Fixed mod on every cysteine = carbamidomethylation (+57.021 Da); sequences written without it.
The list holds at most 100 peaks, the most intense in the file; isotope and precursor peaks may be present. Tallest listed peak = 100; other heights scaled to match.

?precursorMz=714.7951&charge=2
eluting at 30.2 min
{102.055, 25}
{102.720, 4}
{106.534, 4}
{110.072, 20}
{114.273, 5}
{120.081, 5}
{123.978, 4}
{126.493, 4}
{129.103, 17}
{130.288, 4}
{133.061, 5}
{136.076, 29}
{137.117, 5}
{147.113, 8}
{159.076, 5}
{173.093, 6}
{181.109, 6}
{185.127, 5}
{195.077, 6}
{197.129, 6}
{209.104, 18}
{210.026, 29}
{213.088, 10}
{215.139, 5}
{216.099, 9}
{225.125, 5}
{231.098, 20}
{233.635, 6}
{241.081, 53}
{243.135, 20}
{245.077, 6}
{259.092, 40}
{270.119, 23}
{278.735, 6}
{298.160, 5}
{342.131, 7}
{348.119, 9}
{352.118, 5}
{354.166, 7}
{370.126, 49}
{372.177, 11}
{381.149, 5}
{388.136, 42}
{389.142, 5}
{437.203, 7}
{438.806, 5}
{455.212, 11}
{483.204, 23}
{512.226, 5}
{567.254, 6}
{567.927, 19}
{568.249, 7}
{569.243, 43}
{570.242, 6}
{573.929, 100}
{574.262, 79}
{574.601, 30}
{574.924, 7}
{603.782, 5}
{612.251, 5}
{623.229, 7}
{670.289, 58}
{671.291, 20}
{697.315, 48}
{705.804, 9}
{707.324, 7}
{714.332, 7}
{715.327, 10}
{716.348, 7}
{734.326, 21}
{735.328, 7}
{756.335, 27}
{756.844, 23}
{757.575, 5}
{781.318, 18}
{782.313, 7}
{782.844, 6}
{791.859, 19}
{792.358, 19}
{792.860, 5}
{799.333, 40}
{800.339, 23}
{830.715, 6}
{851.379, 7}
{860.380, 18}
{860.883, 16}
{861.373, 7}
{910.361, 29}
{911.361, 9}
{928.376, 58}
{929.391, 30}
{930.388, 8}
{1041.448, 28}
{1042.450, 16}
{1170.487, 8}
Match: EEELEETGNQHN (0.90)
Modified residues: none
Molecular formula: C56H85N17O27
Monoisotopic mass: 1427.5801 Da
Bond coverage: 9 of 11
Taxon: Homo sapiens
Peak annotations: a1+ (102.055) | Imm-H (110.072) | y1+ (133.061) | int. TG (159.076) | int. EL-CO (215.139) | int. EL-H2O (225.125) | a2+ (231.098) | b2-H2O+ (241.081) | int. EL (243.135) | b2+ (259.092) | y2+ (270.119) | int. EEL-H2O (354.166) | b3-H2O+ (370.126) | int. EEL (372.177) | y3-NH3+ (381.149) | b3+ (388.136) | b3+ isotope (389.142) | b4-H2O+ (483.204) | y4+ (512.226) | y5+ (569.243) | y5+ isotope (570.242) | b5-H2O+ (612.251) | y6+ (670.289) | y6+ isotope (671.291) | y7-H2O+ (781.318) | y7+ (799.333) | y7+ isotope (800.339) | y8-H2O+ (910.361) | y8-H2O+ isotope (911.361) | y8+ (928.376) | y9+ (1041.448) | y9+ isotope (1042.450)

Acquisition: The sample originates from Homo sapiens. Sample details: material: prostate tissue, FFPE radical prostatectomy; extract: whole cell protein extract, FASP digest; method: super-SILAC spike-in, SAX fractionation, Q Exactive. Dissociation method: HCD.